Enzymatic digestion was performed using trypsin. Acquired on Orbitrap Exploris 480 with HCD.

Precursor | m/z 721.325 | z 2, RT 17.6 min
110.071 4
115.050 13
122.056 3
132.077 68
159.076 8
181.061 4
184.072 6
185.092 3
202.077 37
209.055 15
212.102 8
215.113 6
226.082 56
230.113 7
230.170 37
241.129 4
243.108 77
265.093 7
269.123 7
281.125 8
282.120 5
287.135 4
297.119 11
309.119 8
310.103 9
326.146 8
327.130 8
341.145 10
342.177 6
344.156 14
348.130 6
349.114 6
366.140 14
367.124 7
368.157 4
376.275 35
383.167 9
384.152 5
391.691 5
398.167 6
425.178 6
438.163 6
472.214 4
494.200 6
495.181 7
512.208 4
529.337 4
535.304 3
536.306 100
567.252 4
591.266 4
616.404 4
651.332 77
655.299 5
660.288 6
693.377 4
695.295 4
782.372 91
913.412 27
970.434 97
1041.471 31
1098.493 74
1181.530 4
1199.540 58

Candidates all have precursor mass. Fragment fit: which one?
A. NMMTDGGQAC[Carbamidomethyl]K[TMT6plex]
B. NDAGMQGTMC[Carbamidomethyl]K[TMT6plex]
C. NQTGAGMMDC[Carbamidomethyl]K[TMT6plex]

C: NQTGAGMMDC[Carbamidomethyl]K[TMT6plex]. Matched ions (b and y): 2 for A, 2 for B and 12 for C.

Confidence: almost certain, 99%
Peak annotations: internal TG 159.076, internal QT-H2O 212.102, a2 215.113, b2-NH3 226.082, internal QT 230.113, intact tag 230.170, b2 243.108, internal QTG-H2O 269.123, internal QTG 287.135, b3-H2O 326.146, b3-NH3 327.130, b3 344.156, y1 376.275, b4-H2O 383.167, b4-NH3 384.152, b5 472.214, b6-NH3 512.208, y2 536.306, y9-H2O^2+ 591.266, y3 651.332, y10-H2O^2+ 655.299, y4 782.372, y5 913.412, y6 970.434, y7 1041.471, y8 1098.493, y9-H2O 1181.530, y9 1199.540